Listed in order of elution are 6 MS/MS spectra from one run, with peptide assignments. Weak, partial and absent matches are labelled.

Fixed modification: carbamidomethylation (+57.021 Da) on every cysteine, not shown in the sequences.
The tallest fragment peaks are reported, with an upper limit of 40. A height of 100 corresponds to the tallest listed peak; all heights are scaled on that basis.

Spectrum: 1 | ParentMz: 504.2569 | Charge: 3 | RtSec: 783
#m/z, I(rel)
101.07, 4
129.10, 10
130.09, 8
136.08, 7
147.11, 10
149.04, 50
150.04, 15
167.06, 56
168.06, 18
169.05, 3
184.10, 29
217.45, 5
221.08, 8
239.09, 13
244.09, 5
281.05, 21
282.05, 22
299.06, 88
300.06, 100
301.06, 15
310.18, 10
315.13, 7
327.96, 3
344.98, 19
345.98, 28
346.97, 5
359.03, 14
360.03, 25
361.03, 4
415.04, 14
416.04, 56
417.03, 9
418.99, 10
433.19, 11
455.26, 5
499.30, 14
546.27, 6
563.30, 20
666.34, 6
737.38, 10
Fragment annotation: y1+ = 147.11, y2+ = 310.18, y5+ = 666.34, y6+ = 737.38, b3+ = 433.19, b4+ = 546.27, y1-H2O+ = 129.10, y1-NH3+ = 130.09, immonium Q = 101.07, immonium Y = 136.08
Sequence: RM(ox)ELK(succ)ADQLYK 90%
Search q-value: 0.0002

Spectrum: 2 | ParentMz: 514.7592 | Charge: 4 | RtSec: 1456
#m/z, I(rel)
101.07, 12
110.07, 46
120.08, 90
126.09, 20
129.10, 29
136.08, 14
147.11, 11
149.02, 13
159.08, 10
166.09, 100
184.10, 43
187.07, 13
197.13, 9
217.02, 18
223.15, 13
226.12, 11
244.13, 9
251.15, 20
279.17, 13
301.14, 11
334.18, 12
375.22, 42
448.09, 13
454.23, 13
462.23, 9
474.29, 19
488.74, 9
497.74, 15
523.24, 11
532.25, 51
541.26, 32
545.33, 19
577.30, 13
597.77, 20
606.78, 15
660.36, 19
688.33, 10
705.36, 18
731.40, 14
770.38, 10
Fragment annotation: y1+ = 147.11, y2+ = 375.22, y3+ = 474.29, y4+ = 545.33, y5+ = 660.36, y6+ = 731.40, b2+ = 251.15, b6+ = 770.38, b7++ = 454.23, b8++ = 497.74, b9++ = 541.26, b10++ = 606.78, y1-H2O+ = 129.10, b8-H2O++ = 488.74, b9-H2O++ = 532.25, b10-H2O++ = 597.77, a2+ = 223.15, internal AD-CO = 159.08, internal AD = 187.07, immonium H = 110.07, immonium Y = 136.08
Sequence: HLNLEYHSSMIADAVK(succ)K 98%
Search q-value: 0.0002

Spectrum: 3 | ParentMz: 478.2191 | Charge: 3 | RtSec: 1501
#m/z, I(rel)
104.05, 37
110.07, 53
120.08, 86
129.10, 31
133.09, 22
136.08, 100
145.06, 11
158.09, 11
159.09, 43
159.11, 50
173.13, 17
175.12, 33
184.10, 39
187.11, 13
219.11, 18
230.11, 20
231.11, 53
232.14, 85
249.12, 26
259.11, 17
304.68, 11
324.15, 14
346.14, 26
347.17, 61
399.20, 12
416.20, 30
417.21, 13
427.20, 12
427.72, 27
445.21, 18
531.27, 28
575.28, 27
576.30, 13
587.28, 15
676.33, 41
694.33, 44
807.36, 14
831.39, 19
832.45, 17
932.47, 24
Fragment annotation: y1+ = 175.12, y2+ = 232.14, y3+ = 347.17, y4+ = 575.28, y5+ = 676.33, y6+ = 807.36, y1-NH3+ = 158.09, b2-H2O+ = 259.11, b3-H2O+ = 346.14, b4-H2O+ = 445.21, a2+ = 249.12, internal SV-CO = 159.11, internal SV = 187.11, immonium M = 104.05, immonium F = 120.08, immonium Y = 136.08
Sequence: EFSVYMTK(succ)DGR 99%
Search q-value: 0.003

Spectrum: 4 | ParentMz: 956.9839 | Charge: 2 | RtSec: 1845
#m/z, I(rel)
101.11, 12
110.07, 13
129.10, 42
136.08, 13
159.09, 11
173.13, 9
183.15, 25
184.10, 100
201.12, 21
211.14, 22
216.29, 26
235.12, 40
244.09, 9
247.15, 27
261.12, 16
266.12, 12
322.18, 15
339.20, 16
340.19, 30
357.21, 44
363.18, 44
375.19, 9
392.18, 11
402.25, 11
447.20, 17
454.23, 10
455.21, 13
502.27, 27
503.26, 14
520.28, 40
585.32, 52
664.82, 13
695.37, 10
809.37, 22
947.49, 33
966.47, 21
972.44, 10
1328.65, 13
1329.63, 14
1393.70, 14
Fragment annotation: y3+ = 375.19, y5+ = 585.32, y8+ = 947.49, y11+ = 1393.70, b2+ = 357.21, b3+ = 520.28, b6+ = 966.47, b9+ = 1328.65, b9++ = 664.82, y6-H2O+ = 695.37, b2-H2O+ = 339.20, b2-NH3+ = 340.19, b3-H2O+ = 502.27, b3-NH3+ = 503.26, a1+ = 201.12, internal PI-CO = 183.15, internal PI = 211.14, internal PH = 235.12, internal EN = 244.09, internal YP = 261.12, internal HQ = 266.12, internal PHQ = 363.18, internal PYW = 447.20, internal PIEN = 454.23, internal PYWPHQ = 809.37, immonium K = 101.11, immonium H = 110.07, immonium Y = 136.08, immonium W = 159.09
Sequence: K(succ)KYPYWPHQPIENL 50% or KK(succ)YPYWPHQPIENL 40%
The peaks do not settle the modification site.

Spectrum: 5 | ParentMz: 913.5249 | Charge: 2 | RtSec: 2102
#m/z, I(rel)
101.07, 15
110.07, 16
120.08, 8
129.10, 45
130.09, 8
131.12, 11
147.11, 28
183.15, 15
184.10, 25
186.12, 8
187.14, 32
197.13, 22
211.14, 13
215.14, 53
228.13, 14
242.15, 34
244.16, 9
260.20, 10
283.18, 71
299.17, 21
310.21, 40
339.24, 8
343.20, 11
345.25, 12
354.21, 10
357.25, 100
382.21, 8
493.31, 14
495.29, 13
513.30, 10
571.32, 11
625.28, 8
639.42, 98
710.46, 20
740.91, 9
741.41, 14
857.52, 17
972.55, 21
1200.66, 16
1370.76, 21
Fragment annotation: y1+ = 147.11, y2+ = 260.20, y3+ = 357.25, y6+ = 639.42, y7+ = 710.46, y8+ = 857.52, y9+ = 972.55, y10+ = 1200.66, y12+ = 1370.76, b2+ = 215.14, b5+ = 513.30, y1-H2O+ = 129.10, y1-NH3+ = 130.09, y3-H2O+ = 339.24, y13-H2O++ = 740.91, y13-NH3++ = 741.41, b2-H2O+ = 197.13, b3-H2O+ = 310.21, b5-H2O+ = 495.29, a2+ = 187.14, internal PL-CO = 183.15, internal GK = 186.12, internal PL = 211.14, internal IQ = 242.15, internal PGK = 283.18, internal IQG = 299.17, internal TIQ = 343.20, internal APGK = 354.21, internal PGKPL = 493.31, immonium Q = 101.07, immonium F = 120.08
Sequence: LTIQGLK(succ)DFAPGKPLK 99%
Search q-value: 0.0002

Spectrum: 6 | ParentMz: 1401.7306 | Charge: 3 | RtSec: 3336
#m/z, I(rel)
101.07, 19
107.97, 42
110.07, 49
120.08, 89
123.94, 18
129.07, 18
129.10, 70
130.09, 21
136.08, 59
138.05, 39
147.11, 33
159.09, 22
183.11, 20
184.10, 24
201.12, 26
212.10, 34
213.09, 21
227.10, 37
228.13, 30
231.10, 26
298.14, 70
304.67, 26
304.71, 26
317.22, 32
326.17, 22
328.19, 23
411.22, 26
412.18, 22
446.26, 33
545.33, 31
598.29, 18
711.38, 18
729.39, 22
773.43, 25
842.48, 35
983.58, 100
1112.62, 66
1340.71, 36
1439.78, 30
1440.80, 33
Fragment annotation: y1+ = 147.11, y3+ = 317.22, y4+ = 446.26, y5+ = 545.33, y7+ = 773.43, y9+ = 983.58, y10+ = 1112.62, y11+ = 1340.71, y12+ = 1439.78, b7+ = 729.39, b8+ = 842.48, y1-H2O+ = 129.10, y1-NH3+ = 130.09, b6-H2O+ = 598.29, b7-H2O+ = 711.38, internal NP = 212.10, internal PE = 227.10, internal NI = 228.13, internal PEA = 298.14, internal PID = 326.17, internal VK(succ) = 328.19, internal PEAI = 411.22, internal AENP = 412.18, immonium Q = 101.07, immonium F = 120.08
Sequence: SFQGPVLIGSAQGGVNIEDVAAENPEAIVK(succ)EPIDIVEGIK 90%
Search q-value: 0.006

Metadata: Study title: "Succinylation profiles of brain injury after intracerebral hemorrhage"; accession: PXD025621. The sample analysed here came from Mus musculus. Proteins were proteolysed with trypsin. Fragment spectra were generated by HCD and measured on Q Exactive HF.